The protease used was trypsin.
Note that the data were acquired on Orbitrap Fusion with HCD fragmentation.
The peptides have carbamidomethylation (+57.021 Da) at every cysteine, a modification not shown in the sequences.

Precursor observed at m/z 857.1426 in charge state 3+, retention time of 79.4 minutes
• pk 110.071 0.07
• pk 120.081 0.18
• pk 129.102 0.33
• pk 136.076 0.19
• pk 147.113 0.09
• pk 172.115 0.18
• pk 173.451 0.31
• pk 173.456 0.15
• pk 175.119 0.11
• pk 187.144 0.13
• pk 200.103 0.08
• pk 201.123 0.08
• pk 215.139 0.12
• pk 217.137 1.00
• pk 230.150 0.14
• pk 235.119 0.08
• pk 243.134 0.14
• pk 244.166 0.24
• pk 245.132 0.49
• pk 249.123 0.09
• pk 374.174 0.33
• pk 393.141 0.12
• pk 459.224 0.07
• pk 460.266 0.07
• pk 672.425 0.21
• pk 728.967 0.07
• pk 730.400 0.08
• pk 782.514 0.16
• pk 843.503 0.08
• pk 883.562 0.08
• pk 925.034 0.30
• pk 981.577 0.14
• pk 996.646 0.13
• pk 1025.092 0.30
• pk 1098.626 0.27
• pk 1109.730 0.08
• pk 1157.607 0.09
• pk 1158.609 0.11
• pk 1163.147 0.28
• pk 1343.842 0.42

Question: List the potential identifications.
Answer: MLEFSIYNDIPHLLTPVITKPK
ID confidence: very high, 99%

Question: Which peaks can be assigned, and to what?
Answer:
* 147.113 = y1
* 244.166 = y2
* 782.514 = y7
* 883.562 = y8
* 996.646 = y9
* 1109.730 = y10
* 1343.842 = y12
* 672.425 = y12(2+)
* 728.967 = y13(2+)
* 843.503 = y15(2+)
* 925.034 = y16(2+)
* 981.577 = y17(2+)
* 1025.092 = y18(2+)
* 1098.626 = y19(2+)
* 1163.147 = y20(2+)
* 245.132 = b2
* 374.174 = b3
* 129.102 = y1-18
* 217.137 = a2
* 187.144 = int LT-28
* 201.123 = int SI
* 215.139 = int LT
* 230.150 = int TK
* 235.119 = int PH
* 243.134 = int LE
* 393.141 = int YND
* 110.071 = H immonium
* 120.081 = F immonium
* 136.076 = Y immonium

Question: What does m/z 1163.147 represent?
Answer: The peak at m/z 1163.147 belongs to y20(2+), i.e. the last 20 residues (EFSIYNDIPHLLTPVITKPK), charge 2+.

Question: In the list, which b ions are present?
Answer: b2 and b3.

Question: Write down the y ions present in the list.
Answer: y1, y2, y7, y8, y9, y10, y12, y13, y15, y16, y17, y18, y19 and y20.

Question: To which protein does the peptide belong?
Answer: Cell division protein FtsK (CFH80_05745, A0A2D3W797, Sulfurospirillum cavolei), residues 423 to 444; it is shared, with other genes numbering 1.